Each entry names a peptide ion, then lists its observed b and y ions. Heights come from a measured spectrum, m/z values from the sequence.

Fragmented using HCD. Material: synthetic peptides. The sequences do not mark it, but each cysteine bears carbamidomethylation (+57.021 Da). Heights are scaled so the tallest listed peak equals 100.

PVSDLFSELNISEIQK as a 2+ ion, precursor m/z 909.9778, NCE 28
147.113 32 y1
197.128 73 b2
275.171 30 y2
284.160 34 b3
388.255 22 y3
399.187 96 b4
512.271 82 b5
517.298 22 y4
604.330 60 y5
659.340 39 b6
717.414 18 y6
746.372 14 b7
831.457 42 y7
875.415 20 b8
944.541 38 y8
1073.584 35 y9
1102.542 16 b10
1160.616 100 y10
1307.684 90 y11
1420.768 22 y12
1535.795 13 y13
1622.827 40 y14

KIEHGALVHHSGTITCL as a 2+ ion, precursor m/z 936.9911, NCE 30
292.133 40 y2
393.180 39 y3
508.288 40 b4
565.309 23 b5
636.346 31 b6
684.363 36 b13^2+
740.905 89 b14^2+
749.430 48 b7
751.880 36 y14^2+
791.428 77 b15^2+
816.402 56 y15^2+
848.499 67 b8
871.444 100 b16^2+
888.424 67 y8
985.558 80 b9
1025.483 73 y9
1122.617 42 b10
1124.552 40 y10

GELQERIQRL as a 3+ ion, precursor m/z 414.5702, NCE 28
132.102 13 y1
187.071 11 b2
300.155 1 b3
343.227 4 y5^2+
407.748 13 y6^2+
416.262 1 y3
471.778 56 y7^2+
528.320 100 y8^2+
592.841 1 y9^2+

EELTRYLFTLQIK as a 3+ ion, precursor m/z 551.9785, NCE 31
147.113 13 y1
251.173 2 y4^2+
259.092 15 b2
260.197 21 y2
301.697 6 y5^2+
372.177 1 b3
375.231 9 y6^2+
388.255 18 y3
396.698 2 b6^2+
431.773 1 y7^2+
453.240 1 b7^2+
501.340 39 y4
591.356 21 y9^2+
602.387 94 y5
629.325 3 b5
641.880 63 y10^2+
698.422 79 y11^2+
749.456 100 y6
762.943 12 y12^2+
792.389 7 b6
862.540 7 y7
905.473 5 b7
1025.603 3 y8
1052.541 1 b8

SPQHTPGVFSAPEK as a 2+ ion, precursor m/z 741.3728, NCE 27
147.113 10 y1
185.092 3 b2
373.208 44 y3
444.245 5 y4
450.210 18 b4
531.277 11 y5
551.257 47 b5
585.301 17 y11^2+
649.330 18 y12^2+
678.346 13 y6
697.857 8 y13^2+
804.400 5 b8
834.436 3 y8
931.488 100 y9
951.468 4 b9
1032.536 45 y10
1109.537 21 b11
1169.595 29 y11

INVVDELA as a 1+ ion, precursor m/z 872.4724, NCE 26
203.139 3 y2
228.134 50 b2
327.203 100 b3
332.182 2 y3
426.271 24 b4
447.209 2 y4
541.298 17 b5
546.277 6 y5
645.345 2 y6
670.341 58 b6
759.388 1 y7
783.425 24 b7

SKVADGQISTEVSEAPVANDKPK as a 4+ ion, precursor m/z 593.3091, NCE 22
147.113 5 y1
244.166 5 y2
385.872 3 y11^3+
386.222 13 y7^2+
400.219 3 b8^2+
418.894 2 y12^3+
434.748 22 y8^2+
443.735 7 b9^2+
461.909 3 y13^3+
470.267 9 y9^2+
494.259 15 b10^2+
495.591 8 y14^3+
524.602 11 y15^3+
534.788 12 y10^2+
558.780 13 b11^2+
578.304 100 y11^2+
601.330 5 y5
608.314 7 b12^2+
627.838 85 y12^2+
672.367 6 y6
686.347 30 b7
692.359 50 y13^2+
716.352 9 b14^2+
742.883 22 y14^2+
786.399 34 y15^2+
799.431 18 b8
868.489 16 y8
1116.553 6 b11

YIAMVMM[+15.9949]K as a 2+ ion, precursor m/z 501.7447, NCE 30
147.113 25 y1
277.155 20 b2
294.148 12 y2
348.192 9 b3
425.189 16 y3
524.257 8 y4
655.298 14 y5
726.335 100 y6
839.419 10 y7

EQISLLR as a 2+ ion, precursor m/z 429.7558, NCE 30
175.119 29 y1
258.108 14 b2
288.203 21 y2
301.205 4 y5^2+
401.287 24 y3
488.319 100 y4
601.403 65 y5